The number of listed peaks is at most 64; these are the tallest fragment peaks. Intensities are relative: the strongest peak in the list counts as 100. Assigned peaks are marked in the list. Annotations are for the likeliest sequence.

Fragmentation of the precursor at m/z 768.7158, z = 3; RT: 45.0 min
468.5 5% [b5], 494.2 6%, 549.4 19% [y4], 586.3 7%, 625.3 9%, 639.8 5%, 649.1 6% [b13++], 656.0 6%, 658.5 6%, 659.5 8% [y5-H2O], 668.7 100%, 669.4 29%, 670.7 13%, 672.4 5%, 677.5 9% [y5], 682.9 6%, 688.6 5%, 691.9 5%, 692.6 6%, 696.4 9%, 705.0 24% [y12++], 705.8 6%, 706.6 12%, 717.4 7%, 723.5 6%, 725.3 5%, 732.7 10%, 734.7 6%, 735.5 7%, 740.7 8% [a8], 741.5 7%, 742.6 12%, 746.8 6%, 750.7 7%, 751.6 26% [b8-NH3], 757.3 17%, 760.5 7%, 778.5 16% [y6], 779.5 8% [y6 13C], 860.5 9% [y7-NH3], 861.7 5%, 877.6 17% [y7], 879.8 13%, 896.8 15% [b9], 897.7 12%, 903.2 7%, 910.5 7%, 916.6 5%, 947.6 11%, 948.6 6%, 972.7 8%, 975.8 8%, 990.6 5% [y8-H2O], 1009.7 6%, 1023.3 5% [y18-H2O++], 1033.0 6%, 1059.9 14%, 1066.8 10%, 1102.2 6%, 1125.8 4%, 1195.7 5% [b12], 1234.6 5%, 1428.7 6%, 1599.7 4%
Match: GALILSNVQPSDTMVTQC[Carbamidomethyl]E[Methyl]AR, probability 0.70 / GALILSNVQPSDTMVTQC[Carbamidomethyl]EAR[Methyl], probability 0.20
The doubt is over which residue is modified.

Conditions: Sample from Canis lupus familiaris. Recorded for this sample: treatment: GST-galectin 8 pull-down; extract: apical biotinylation and two-step affinity purification. The peptides result from digestion with trypsin. Acquisition details: instrument LTQ Orbitrap Elite, fragmentation CID. MS2 resolution: low (0.5 m/z tolerance).